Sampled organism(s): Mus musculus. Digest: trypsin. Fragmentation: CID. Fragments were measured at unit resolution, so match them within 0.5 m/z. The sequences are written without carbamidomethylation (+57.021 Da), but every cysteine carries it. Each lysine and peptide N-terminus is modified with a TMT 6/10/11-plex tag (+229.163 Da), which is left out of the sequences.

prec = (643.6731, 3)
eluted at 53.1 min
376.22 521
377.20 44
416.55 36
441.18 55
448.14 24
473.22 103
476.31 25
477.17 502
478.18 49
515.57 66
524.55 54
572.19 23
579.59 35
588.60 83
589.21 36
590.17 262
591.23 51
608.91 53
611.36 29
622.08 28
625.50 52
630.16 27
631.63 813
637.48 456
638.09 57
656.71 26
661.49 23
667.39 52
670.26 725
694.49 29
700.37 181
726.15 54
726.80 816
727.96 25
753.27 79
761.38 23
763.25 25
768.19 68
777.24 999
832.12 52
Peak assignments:
y1 +K 376.22
y2 +T 477.17
y3 +L 590.17
y4 +Y 753.27
b2 +SM 448.14
b6 832.12
b9^2+ +SEQ 588.60
b10^2+ +Y 670.26
b11^2+ +L 726.80
b12^2+ +T 777.24
y3-18 572.19
precursor-18^3+ 637.48
y2 13C 478.18
y3 13C 591.23
Interpretation: SMPSEASEQYLTK
Conf.: 0.99
Alternatives: none found
Mods: only the fixed ones
Monoisotopic mass: 1927.9967 Da
Precursor error: +0.4 ppm
Explained intensity: 70%
Bond coverage: 6 of 12
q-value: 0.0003